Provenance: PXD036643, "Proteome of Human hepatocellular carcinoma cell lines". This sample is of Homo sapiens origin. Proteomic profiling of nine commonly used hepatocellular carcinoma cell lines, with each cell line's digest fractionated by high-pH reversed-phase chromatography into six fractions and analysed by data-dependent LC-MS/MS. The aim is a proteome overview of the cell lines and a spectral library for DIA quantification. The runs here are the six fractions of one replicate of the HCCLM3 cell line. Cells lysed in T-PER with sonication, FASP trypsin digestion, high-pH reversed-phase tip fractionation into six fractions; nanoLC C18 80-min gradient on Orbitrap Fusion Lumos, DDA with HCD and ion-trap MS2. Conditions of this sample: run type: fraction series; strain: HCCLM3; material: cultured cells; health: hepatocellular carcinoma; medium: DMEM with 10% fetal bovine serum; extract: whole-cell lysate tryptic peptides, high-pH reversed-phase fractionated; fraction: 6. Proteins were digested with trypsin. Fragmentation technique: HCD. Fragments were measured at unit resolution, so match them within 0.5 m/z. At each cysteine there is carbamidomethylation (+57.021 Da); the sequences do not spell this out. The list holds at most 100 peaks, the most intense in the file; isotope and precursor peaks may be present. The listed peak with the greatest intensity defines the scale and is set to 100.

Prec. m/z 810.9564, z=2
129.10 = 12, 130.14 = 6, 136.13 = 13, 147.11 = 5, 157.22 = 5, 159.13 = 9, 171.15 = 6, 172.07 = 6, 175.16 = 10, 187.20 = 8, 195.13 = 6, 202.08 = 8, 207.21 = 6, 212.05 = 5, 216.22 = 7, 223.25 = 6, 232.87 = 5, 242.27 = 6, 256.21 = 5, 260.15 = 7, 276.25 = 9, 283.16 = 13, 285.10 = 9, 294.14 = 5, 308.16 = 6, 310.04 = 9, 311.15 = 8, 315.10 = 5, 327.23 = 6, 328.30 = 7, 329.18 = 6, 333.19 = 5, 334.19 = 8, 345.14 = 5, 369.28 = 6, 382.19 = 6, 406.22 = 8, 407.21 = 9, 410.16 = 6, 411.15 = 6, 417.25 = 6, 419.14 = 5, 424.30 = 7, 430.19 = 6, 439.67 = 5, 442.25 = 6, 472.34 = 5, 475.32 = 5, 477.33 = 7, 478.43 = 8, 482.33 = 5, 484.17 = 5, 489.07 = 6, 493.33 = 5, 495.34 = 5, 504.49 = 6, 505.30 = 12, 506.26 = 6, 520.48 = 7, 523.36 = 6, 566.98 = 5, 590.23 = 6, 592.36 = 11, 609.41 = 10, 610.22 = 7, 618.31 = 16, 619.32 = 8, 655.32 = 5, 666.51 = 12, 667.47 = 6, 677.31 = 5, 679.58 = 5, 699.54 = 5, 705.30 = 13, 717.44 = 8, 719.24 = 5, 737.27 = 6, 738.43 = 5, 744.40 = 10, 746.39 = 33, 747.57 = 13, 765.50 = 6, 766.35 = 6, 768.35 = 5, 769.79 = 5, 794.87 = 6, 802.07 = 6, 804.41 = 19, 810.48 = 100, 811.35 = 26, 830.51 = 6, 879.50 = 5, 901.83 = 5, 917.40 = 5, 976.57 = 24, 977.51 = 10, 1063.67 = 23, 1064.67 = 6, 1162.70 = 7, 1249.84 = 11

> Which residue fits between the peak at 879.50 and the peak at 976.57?
Between the peaks lies a gap of 97.07, matching proline (P), for which the residue mass is 97.05.

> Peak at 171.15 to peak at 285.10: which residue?
A gap of 113.95 fits asparagine (N), residue mass 114.04.

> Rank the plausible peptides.
LGNSSVSPNVGHLVLK (99%)

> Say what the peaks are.
129.10 y1-H2O+, 147.11 y1+, 171.15 b2+, 242.27 y2-H2O+, 260.15 y2+, 285.10 b3+, 442.25 b5-NH3+, 472.34 y4+, 489.07 y9++, 609.41 y5+, 666.51 y6+, 667.47 y6+ isotope, 765.50 y7+, 802.07 precursor-H2O++, 879.50 y8+, 976.57 y9+, 977.51 y9+ isotope, 1063.67 y10+, 1064.67 y10+ isotope, 1162.70 y11+, 1249.84 y12+

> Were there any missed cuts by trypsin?
None.